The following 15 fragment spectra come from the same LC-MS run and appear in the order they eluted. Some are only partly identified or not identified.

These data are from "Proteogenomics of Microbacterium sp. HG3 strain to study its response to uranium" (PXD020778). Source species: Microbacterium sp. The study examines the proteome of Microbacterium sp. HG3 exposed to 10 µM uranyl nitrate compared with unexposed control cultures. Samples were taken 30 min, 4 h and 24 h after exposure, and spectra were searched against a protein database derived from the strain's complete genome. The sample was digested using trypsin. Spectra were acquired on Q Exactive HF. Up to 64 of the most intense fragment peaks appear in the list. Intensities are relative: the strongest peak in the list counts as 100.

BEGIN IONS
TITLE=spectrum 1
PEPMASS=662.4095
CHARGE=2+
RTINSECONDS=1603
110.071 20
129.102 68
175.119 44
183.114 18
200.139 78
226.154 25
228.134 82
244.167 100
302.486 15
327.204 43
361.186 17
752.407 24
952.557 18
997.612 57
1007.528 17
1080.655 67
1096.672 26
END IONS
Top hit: NLVAVLRGEKPK
Posterior probability: 0.90
Not ruled out: none in contention
Share of listed intensity explained: 78%
Observed mass: 1322.804 Da
Fragment ions:
y2+ +PK	244.167
y9+	997.612
y10+ +V	1096.672
b2+ +NL	228.134
b3+ +V	327.204
b9+	952.557
b10+ +K	1080.655
y1-H2O+	129.102
y2-H2O+	226.154
a2+	200.139

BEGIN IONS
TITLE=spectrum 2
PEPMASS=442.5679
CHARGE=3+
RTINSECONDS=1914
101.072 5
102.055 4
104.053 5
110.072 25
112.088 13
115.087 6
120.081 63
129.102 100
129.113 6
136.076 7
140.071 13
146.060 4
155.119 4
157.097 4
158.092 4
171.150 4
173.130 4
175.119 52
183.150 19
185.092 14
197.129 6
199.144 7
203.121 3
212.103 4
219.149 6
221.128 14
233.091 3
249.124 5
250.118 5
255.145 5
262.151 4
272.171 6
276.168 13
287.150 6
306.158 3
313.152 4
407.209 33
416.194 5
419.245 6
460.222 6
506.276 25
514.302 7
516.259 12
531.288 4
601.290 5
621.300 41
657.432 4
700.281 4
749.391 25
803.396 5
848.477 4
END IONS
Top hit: QTTFVKDVMTR
Posterior probability: 0.99
Not ruled out: none in contention
Share of listed intensity explained: 52%
Observed mass: 1324.682 Da
Fragment ions:
y1+ +R	175.119
y2+ +T	276.168
y3+ +M	407.209
y4+ +V	506.276
y5+ +D	621.300
y6+ +K	749.391
y7+ +V	848.477
y1-NH3+	158.092
b2-H2O+	212.103
b3-H2O+	313.152
b4-H2O+	460.222
b7-NH3+	803.396
a1+	101.072
int(TF-CO)	221.128
int(TF)	249.124
Imm-M	104.053
Imm-R-NH3	112.088
Imm-F	120.081
Imm-R	129.113

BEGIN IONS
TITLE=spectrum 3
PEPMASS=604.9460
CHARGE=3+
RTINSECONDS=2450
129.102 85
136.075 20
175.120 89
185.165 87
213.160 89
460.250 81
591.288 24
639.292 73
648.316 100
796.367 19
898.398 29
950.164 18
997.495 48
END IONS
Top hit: ALEHGMPPSGGMGMGIDR
Posterior probability: 0.90
Not ruled out: none in contention
Share of listed intensity explained: 48%
Observed mass: 1811.816 Da
Fragment ions:
y1+ +R	175.120
y4+ +GID	460.250
y5+ +M	591.288
y6+ +G	648.316
b6+	639.292

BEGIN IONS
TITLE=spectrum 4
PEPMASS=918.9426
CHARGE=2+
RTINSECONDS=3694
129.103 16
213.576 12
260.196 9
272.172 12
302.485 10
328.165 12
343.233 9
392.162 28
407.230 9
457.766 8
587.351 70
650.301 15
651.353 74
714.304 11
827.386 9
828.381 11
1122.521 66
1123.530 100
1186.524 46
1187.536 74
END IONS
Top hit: THM[+15.9949]RGDLPFDPFM[+15.9949]IK
Posterior probability: 0.90
Not ruled out: none in contention
Share of listed intensity explained: 49%
Observed mass: 1835.871 Da
Fragment ions:
y2+ +IK	260.196
y3+ +M[+15.9949]	407.230
y5+ +PF	651.353
b6+	714.304
b7+ +L	827.386
b10+ +PFD	1186.524
y1-H2O+	129.103
y3-CH4SO+	343.233
y5-CH4SO+	587.351
b6-CH4SO+	650.301
int(PFM[+15.9949])	392.162

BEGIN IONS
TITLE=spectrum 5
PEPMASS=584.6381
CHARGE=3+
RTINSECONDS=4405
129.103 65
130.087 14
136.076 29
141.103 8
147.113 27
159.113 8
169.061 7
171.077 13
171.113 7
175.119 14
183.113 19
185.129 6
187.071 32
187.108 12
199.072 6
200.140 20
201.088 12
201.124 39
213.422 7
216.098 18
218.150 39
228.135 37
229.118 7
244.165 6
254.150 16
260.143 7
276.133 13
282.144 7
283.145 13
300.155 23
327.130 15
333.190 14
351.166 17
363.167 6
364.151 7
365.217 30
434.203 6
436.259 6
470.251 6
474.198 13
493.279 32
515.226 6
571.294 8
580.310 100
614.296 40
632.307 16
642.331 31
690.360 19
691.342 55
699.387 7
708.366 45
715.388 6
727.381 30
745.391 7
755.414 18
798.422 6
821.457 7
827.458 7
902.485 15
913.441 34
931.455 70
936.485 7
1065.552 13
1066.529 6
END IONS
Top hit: ESMKGVLADIQSGAFAK
Posterior probability: 0.99
Not ruled out: none in contention
Share of listed intensity explained: 65%
Observed mass: 1750.892 Da
Fragment ions:
y1+ +K	147.113
y2+ +A	218.150
y3+ +F	365.217
y3++	183.113
y4+ +A	436.259
y5+ +G	493.279
y6+ +S	580.310
y7+ +Q	708.366
y8+ +I	821.457
y9+ +D	936.485
b6+	632.307
b7+ +L	745.391
b9+ +AD	931.455
y1-H2O+	129.103
y1-NH3+	130.087
y2-H2O+	200.140
y2-NH3+	201.124
y6-NH3++	282.144
y7-H2O+	690.360
y7-NH3+	691.342
b2-H2O+	199.072
b5-H2O+	515.226
b6-H2O+	614.296
b7-H2O+	727.381
b8-H2O+	798.422
b9-H2O+	913.441
int(LA)	185.129
int(QS)	216.098
int(DI)	229.118
int(MK)	260.143
int(GAF)	276.133
int(SGAF)	363.167
Likely interfering peptide: EGLSVAEYFIATHGTR [z=3] - y1+ 175.119, b2+ 187.071, b3+ 300.155, y3+ 333.190, y4+ 470.251, y5+ 571.294, y6+ 642.331, y7+ 755.414, y8+ 902.485, y9+ 1065.552

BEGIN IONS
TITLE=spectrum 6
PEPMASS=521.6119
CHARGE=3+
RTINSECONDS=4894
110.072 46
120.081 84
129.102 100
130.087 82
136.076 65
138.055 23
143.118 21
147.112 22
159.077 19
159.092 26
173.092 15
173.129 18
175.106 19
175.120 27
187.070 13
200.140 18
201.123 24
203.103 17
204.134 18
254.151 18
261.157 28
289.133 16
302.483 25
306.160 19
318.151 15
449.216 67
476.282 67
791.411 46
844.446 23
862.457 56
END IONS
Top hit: TTTAVNIASALAGMGGK
Posterior probability: 0.90
Not ruled out: none in contention
Share of listed intensity explained: 46%
Observed mass: 1561.814 Da
Fragment ions:
y1+ +K	147.112
y2+ +G	204.134
y3+ +G	261.157
y5+ +GM	449.216
y9+	791.411
y10+ +A	862.457
b2+ +TT	203.103
y1-H2O+	129.102
y1-NH3+	130.087
y10-H2O+	844.446
a2+	175.106

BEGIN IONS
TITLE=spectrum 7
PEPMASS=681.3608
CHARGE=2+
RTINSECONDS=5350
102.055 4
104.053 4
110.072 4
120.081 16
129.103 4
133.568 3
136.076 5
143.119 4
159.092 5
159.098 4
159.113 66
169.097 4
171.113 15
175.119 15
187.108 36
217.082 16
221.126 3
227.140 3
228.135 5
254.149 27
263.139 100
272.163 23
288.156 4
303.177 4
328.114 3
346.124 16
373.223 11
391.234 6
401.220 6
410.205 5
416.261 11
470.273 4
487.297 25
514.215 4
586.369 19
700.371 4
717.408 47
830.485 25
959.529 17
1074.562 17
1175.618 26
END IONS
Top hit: SVTDEIMVALQR
Posterior probability: 0.99
Not ruled out: none in contention
Share of listed intensity explained: 63%
Observed mass: 1360.707 Da
Fragment ions:
y1+ +R	175.119
y2+ +Q	303.177
y3+ +L	416.261
y4+ +A	487.297
y5+ +V	586.369
y6+ +M	717.408
y7+ +I	830.485
y8+ +E	959.529
y9+ +D	1074.562
y10+ +T	1175.618
b2+ +SV	187.108
b3+ +T	288.156
y4-NH3+	470.273
y6-NH3+	700.371
b2-H2O+	169.097
b5-H2O+	514.215
a2+	159.113
int(VA-CO)	143.119
int(VA)	171.113
int(TD)	217.082
int(TDE-H2O)	328.114
int(TDE)	346.124
Imm-E	102.055
Imm-M	104.053

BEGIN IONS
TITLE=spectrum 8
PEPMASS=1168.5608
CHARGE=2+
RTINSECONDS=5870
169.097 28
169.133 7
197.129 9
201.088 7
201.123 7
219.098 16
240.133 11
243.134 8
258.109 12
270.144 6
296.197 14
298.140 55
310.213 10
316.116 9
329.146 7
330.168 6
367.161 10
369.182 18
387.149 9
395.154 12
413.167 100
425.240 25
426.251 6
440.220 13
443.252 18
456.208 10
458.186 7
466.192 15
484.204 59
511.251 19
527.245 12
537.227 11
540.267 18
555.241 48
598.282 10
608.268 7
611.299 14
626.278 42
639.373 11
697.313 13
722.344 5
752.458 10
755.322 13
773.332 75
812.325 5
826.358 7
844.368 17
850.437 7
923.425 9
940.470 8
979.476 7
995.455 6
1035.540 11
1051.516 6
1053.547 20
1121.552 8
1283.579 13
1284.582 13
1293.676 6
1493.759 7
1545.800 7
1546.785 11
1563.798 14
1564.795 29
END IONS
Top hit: LSLEPVLDDAPAAEAAPAEDAAAE
Posterior probability: 0.90
Not ruled out: none in contention
Share of listed intensity explained: 65%
Observed mass: 2335.107 Da
Fragment ions:
y2+ +AE	219.098
y8+	773.332
y9+ +A	844.368
y14+	1283.579
b2+ +LS	201.123
b4+ +LE	443.252
b6+ +PV	639.373
b7+ +L	752.458
b10+ +DDA	1053.547
b16+	1563.798
y2-H2O+	201.088
y5-H2O+	458.186
y8-H2O+	755.322
y9-H2O+	826.358
b3-H2O+	296.197
b4-H2O+	425.240
b10-H2O+	1035.540
b16-H2O+	1545.800
int(APA)	240.133
int(DAA)	258.109
int(PAE)	298.140
int(PVL)	310.213
int(AED)	316.116
int(DAAA)	329.146
int(SLE)	330.168
int(AEDA)	387.149
int(PAED)	413.167
int(PAEDA)	484.204
int(PAAEAA)	511.251
int(PVLDD)	540.267
int(PAEDAA)	555.241
y14+ isotope	1284.582

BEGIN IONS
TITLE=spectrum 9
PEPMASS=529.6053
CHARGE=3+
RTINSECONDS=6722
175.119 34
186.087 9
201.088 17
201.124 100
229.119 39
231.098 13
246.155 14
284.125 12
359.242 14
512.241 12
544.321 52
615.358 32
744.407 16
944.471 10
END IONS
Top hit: DLATEIAEEAGQLAR
Posterior probability: 0.99
Not ruled out: none in contention
Share of listed intensity explained: 97%
Observed mass: 1585.794 Da
Fragment ions:
y1+ +R	175.119
y2+ +A	246.155
y3+ +L	359.242
y5+ +GQ	544.321
y6+ +A	615.358
y7+ +E	744.407
y9+ +AE	944.471
b2+ +DL	229.119
b5-H2O+	512.241
a2+	201.124
int(GQ)	186.087
int(AE)	201.088
int(TE)	231.098

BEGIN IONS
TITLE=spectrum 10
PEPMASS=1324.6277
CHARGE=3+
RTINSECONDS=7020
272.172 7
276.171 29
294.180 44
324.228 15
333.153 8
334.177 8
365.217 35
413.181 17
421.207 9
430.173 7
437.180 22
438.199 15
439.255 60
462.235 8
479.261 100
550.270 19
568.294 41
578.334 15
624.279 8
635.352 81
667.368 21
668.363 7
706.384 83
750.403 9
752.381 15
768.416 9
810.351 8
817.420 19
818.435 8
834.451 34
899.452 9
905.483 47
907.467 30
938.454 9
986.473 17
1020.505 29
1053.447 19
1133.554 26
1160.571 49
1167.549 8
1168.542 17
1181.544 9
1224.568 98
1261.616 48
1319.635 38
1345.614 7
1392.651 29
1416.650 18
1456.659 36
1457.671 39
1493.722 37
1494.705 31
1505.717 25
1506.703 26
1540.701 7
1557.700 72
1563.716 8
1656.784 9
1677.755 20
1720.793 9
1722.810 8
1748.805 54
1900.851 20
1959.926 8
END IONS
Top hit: GYISFKPNPEWWGDAPLLDEVTMTGM[+15.9949]DAQAGVNAFK
Posterior probability: 0.99
Not ruled out: none in contention
Share of listed intensity explained: 82%
Observed mass: 3970.861 Da
Fragment ions:
y2+ +FK	294.180
y3+ +A	365.217
y4+ +N	479.261
y5+ +V	578.334
y6+ +G	635.352
y7+ +A	706.384
y8+ +Q	834.451
y9+ +A	905.483
y10+ +D	1020.505
y11+ +M[+15.9949]	1167.549
y12+ +G	1224.568
y14+ +MT	1456.659
y15+ +T	1557.700
y16+ +V	1656.784
y18+ +DE	1900.851
b3+ +GYI	334.177
b4+ +S	421.207
b8+	907.467
b10+ +PE	1133.554
b11+ +W	1319.635
b12+ +W	1505.717
b14+ +GD	1677.755
b15+ +A	1748.805
y2-H2O+	276.171
y4-NH3+	462.235
y8-NH3+	817.420
y12-CH4SO+	1160.571
y13-CH4SO+	1261.616
y14-CH4SO+	1392.651
y15-NH3+	1540.701
b5-H2O+	550.270
int(PLL)	324.228
int(NAF)	333.153
int(PEW)	413.181
int(WGDA)	430.173
int(PNPE)	438.199
int(PLLD)	439.255
int(PLLDE)	568.294
int(PNPEW)	624.279
int(PLLDEV)	667.368
int(PNPEWW)	810.351
y14+ isotope	1457.671

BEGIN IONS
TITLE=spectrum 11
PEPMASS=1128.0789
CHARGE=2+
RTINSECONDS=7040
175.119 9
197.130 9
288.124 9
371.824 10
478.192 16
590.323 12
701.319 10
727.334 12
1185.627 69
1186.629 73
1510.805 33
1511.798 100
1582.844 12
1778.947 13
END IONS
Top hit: FGSDAPVAPLDPWQAISAAVSR
Posterior probability: 0.60
Not ruled out: anything else 0.40
Observed mass: 2254.143 Da
Fragment ions:
y1+ +R	175.119
y6+	590.323
y11+	1185.627
y14+ +PLD	1510.805
b5+	478.192
b8-H2O+	727.334
y11+ isotope	1186.629

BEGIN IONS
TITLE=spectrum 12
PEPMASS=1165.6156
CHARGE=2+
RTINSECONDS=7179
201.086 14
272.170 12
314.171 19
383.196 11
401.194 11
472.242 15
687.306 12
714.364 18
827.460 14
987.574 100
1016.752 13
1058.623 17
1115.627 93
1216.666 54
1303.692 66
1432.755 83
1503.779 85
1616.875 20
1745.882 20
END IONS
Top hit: ASAELLELAESTGAPVVTTLMAR
Posterior probability: 0.90
Not ruled out: none in contention
Share of listed intensity explained: 91%
Observed mass: 2329.217 Da
Fragment ions:
y9+	987.574
y10+ +A	1058.623
y11+ +G	1115.627
y12+ +T	1216.666
y13+ +S	1303.692
y14+ +E	1432.755
y15+ +A	1503.779
y16+ +L	1616.875
y17+ +E	1745.882
b5+	472.242
b7+ +LE	714.364
b8+ +L	827.460
int(AE)	201.086
int(AEL)	314.171

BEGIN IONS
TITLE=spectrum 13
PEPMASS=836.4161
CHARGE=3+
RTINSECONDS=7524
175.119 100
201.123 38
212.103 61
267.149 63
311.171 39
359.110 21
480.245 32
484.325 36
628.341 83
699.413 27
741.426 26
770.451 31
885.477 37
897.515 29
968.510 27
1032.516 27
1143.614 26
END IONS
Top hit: FFPNVTDVAGQLWM[+15.9949]DANTPLVR
Posterior probability: 0.90
Not ruled out: none in contention
Share of listed intensity explained: 69%
Observed mass: 2506.226 Da
Fragment ions:
y1+ +R	175.119
y4+ +PLV	484.325
y6+ +NT	699.413
y7+ +A	770.451
y8+ +D	885.477
y9+ +M[+15.9949]	1032.516
y9-CH4SO+	968.510
a2+	267.149
int(VT)	201.123
int(PN)	212.103
int(PNV)	311.171

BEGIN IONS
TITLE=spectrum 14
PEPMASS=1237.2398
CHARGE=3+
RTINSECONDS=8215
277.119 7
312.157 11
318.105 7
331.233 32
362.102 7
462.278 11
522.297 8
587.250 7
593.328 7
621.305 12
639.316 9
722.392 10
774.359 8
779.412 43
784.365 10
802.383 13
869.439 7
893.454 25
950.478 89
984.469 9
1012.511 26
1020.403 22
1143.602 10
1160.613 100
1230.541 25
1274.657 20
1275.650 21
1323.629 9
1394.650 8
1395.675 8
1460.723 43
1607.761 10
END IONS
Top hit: LGYSAFYPLPDVAFEDMDAFGENPIGNGPYMLAK
Posterior probability: 0.90
Not ruled out: none in contention
Share of listed intensity explained: 81%
Observed mass: 3708.698 Da
Fragment ions:
y3+ +LAK	331.233
y4+ +M	462.278
y6+ +PY	722.392
y7+ +G	779.412
y8+ +N	893.454
y9+ +G	950.478
y11+ +PI	1160.613
y12+ +N	1274.657
y14+ +GE	1460.723
b6+	639.316
b7+ +Y	802.383
b9+ +PL	1012.511
y11-NH3+	1143.602
b6-H2O+	621.305
b7-H2O+	784.365
int(FE)	277.119
int(PDV)	312.157
int(DMD)	362.102
int(PLPDV)	522.297
int(PLPDVA)	593.328
y12+ isotope	1275.650

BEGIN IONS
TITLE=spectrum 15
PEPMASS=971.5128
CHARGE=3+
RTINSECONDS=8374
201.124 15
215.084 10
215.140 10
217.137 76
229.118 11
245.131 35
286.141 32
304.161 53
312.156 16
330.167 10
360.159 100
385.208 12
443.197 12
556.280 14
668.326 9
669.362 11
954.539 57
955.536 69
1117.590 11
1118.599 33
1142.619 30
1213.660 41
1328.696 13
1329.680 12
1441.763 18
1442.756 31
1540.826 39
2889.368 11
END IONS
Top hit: MLDLTIADDVATIVLDAPSKLNALDER
Posterior probability: 0.90
Not ruled out: none in contention
Share of listed intensity explained: 77%
Observed mass: 2911.517 Da
Fragment ions:
y2+ +ER	304.161
y10+	1142.619
y11+ +A	1213.660
y12+ +D	1328.696
y13+ +L	1441.763
y14+ +V	1540.826
b2+ +ML	245.131
b3+ +D	360.159
y18-NH3++	954.539
b5-H2O+	556.280
b6-H2O+	669.362
a2+	217.137
int(LD-CO)	201.124
int(LT)	215.140
int(LD)	229.118
int(DVA)	286.141
int(DLT-H2O)	312.156
int(DLT)	330.167
y13+ isotope	1442.756